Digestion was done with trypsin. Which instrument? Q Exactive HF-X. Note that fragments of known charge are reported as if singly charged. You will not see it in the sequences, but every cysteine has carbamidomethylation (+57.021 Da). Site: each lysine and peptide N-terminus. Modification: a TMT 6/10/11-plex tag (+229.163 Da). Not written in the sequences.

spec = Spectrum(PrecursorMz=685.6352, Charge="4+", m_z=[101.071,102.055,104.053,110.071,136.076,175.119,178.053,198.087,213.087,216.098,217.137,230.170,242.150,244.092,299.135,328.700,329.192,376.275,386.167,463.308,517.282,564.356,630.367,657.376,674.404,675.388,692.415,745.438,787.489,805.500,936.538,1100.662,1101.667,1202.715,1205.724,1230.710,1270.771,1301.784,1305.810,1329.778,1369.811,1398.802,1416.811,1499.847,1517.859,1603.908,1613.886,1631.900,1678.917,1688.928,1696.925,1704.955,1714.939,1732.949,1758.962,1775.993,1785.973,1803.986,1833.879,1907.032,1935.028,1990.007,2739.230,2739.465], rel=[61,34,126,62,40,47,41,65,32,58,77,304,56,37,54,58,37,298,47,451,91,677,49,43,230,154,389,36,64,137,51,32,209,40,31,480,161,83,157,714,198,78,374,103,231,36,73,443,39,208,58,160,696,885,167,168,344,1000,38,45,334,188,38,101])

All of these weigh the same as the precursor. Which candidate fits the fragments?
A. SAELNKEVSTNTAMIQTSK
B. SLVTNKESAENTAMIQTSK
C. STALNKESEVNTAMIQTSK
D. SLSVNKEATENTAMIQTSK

Select A (SAELNKEVSTNTAMIQTSK). b and y ions with a match: 17 for A, 11 for B, 13 for C and 11 for D.

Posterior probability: 99%
Annotated peaks: 101.071 = imm(Q), 102.055 = imm(E), 104.053 = imm(M), 198.087 = TN-H2O internal, 216.098 = TN internal, 230.170 = cleaved tag, 242.150 = IQ internal, 376.275 = y1+, 463.308 = y2+, 517.282 = b3+, 564.356 = y3+, 630.367 = b4+, 674.404 = y4-H2O+, 675.388 = y4-NH3+, 692.415 = y4+, 787.489 = y5-H2O+, 805.500 = y5+, 936.538 = y6+, 1101.667 = b6+, 1202.715 = a7+, 1230.710 = b7+, 1301.784 = a8+, 1329.778 = b8+, 1398.802 = b9-H2O+, 1416.811 = b9+, 1499.847 = b10-H2O+, 1517.859 = b10+, 1603.908 = a11+, 1613.886 = b11-H2O+, 1631.900 = b11+, 1704.955 = a12+, 1714.939 = b12-H2O+, 1732.949 = b12+, 1775.993 = a13+, 1785.973 = b13-H2O+, 1803.986 = b13+, 1907.032 = a14+, 1935.028 = b14+